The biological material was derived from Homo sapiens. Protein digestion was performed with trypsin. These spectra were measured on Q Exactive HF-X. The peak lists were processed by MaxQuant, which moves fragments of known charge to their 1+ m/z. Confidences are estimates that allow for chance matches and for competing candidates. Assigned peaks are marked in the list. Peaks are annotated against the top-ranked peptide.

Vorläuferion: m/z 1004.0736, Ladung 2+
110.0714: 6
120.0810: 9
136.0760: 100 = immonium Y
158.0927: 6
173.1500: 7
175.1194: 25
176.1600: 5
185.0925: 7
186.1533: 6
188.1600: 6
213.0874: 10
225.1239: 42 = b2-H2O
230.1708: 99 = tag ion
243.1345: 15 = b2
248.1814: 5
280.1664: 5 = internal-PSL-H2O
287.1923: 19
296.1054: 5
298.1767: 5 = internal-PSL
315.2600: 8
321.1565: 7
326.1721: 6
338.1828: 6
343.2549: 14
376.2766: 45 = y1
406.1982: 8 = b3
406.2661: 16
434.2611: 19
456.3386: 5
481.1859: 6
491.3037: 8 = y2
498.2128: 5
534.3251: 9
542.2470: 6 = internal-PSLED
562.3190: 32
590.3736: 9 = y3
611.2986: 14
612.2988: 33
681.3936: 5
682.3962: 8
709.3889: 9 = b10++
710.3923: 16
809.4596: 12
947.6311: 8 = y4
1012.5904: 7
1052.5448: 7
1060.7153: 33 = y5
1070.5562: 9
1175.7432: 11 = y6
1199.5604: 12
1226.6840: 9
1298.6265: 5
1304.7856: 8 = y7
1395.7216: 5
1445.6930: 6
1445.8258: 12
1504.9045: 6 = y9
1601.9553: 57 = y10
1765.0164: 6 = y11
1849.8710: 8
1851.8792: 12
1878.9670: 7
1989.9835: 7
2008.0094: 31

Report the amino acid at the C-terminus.
That is lysine (K).

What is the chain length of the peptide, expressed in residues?
Peptide length = 13 residues.

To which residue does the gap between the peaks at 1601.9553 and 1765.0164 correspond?
With a residue mass of 163.0633, tyrosine (Y) matches the gap of 163.0611.

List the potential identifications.
  (ac)-SLYPSLEDLK(tmt)VDK(tmt): 99%

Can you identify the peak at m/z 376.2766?
The peak at m/z 376.2766 is assigned to y1, which represents the last residue (K), charge 1+.

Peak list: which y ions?
y1, y2, y3, y4, y5, y6, y7, y9, y10 and y11.